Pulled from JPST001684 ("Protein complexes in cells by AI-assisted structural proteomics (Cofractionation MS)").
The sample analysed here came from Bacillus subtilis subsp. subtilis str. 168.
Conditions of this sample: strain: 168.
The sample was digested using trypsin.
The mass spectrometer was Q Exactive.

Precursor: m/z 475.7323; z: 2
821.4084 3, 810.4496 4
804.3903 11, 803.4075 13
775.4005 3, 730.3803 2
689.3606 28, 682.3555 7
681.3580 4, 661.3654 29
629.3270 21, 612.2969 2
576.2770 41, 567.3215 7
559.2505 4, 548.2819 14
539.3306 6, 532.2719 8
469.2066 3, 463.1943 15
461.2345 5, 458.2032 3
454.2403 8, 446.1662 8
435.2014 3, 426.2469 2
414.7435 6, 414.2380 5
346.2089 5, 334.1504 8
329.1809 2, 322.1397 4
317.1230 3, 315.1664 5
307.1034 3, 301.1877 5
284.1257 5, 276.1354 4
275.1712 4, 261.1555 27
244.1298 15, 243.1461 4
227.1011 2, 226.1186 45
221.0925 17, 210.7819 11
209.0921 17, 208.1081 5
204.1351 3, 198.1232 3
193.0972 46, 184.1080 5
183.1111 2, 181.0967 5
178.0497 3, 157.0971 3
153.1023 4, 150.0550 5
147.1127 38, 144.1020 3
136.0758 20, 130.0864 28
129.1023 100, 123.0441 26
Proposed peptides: not identified